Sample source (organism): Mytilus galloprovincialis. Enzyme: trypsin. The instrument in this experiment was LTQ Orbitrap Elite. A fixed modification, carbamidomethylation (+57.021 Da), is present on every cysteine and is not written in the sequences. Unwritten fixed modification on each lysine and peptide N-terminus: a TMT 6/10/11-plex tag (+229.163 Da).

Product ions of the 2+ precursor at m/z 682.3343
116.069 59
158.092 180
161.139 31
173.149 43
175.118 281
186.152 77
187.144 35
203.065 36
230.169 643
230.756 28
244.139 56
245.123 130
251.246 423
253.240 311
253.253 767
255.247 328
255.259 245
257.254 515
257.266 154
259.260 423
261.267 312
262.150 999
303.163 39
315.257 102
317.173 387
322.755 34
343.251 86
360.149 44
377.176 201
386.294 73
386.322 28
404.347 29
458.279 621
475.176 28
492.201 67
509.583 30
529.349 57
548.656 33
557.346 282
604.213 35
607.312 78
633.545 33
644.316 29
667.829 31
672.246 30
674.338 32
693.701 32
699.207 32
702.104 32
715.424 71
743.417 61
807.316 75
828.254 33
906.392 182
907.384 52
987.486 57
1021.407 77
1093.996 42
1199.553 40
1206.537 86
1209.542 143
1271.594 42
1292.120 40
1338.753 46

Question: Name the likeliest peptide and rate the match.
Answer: LDVWEDDSR
Match probability: 0.99

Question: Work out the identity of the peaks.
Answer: {"y1-17": 158.092, "y1": 175.118, "whole tag": 230.169, "y2-18": 244.139, "y2-17": 245.123, "y2": 262.150, "a1": 315.257, "b1": 343.251, "y3-17": 360.149, "y3": 377.176, "b2": 458.279, "y4-17": 475.176, "y4": 492.201, "a3": 529.349, "b3": 557.346, "y5-17": 604.213, "a4": 715.424, "b4": 743.417, "y6": 807.316, "y7": 906.392, "b6": 987.486, "y8": 1021.407}

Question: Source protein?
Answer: BEACH-type PH domain-containing protein (MGAL_10B016791, A0A8B6HF22), residues 1747 to 1755; it is shared, with other genes numbering 1.

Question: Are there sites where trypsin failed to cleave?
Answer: Count: 0.